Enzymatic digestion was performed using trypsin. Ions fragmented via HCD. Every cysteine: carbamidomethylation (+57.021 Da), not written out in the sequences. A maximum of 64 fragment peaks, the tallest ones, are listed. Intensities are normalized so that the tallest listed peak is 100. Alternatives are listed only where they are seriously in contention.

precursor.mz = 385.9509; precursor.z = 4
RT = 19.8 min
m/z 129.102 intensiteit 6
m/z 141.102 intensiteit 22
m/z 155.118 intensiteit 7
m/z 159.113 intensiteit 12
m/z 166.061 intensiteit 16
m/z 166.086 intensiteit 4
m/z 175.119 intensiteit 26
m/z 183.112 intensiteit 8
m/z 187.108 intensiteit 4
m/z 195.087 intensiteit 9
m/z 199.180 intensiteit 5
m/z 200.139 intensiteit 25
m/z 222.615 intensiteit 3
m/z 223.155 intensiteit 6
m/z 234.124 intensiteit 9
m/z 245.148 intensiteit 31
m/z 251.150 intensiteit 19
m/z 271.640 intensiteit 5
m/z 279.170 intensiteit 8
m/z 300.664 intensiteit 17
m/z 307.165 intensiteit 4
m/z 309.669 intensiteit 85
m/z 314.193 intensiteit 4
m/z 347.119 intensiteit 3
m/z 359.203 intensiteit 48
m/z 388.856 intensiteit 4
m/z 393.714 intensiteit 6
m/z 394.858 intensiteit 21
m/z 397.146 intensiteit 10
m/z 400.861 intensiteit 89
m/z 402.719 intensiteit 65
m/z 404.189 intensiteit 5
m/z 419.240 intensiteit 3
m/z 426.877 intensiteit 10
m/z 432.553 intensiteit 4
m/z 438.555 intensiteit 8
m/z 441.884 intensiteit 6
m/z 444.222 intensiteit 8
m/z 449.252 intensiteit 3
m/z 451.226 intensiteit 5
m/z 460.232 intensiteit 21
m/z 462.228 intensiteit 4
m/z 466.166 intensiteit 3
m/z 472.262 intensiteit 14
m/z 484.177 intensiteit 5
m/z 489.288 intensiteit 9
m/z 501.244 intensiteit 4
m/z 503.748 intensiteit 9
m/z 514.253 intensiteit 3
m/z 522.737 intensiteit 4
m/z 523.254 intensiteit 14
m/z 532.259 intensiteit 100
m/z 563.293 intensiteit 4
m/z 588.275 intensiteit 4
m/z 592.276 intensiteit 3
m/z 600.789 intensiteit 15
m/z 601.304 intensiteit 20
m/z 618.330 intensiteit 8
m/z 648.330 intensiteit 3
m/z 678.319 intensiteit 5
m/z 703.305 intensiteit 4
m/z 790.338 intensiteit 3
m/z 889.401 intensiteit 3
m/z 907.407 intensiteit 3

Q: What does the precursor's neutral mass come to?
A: Mass (neutral) 1539.774 Da, computed as (m/z − 1.00728) × 4.

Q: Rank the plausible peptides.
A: NLIHGSDSVESARR, 99%

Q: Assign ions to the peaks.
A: 175.119 (y(1)); 489.288 (y(4)); 245.148 (y(4)(2+)); 618.330 (y(5)); 309.669 (y(5)(2+)); 359.203 (y(6)(2+)); 402.719 (y(7)(2+)); 460.232 (y(8)(2+)); 503.748 (y(9)(2+)); 532.259 (y(10)(2+)); 600.789 (y(11)(2+)); 400.861 (y(11)(3+)); 438.555 (y(12)(3+)); 462.228 (b(9)(2+)); 314.193 (y(2)-17); 472.262 (y(4)-17); 601.304 (y(5)-17); 300.664 (y(5)-18(2+)); 393.714 (y(7)-18(2+)); 451.226 (y(8)-18(2+)); 523.254 (y(10)-18(2+)); 592.276 (y(11)-17(2+)); 648.330 (y(12)-18(2+)); 200.139 (a(2)); 159.113 (int(SV-28)); 187.108 (int(SV)); 195.087 (int(HG)); 223.155 (int(IH-28)); 251.150 (int(IH)); 347.119 (int(GSDS)); 397.146 (int(HGSD)); 444.222 (int(ESAR))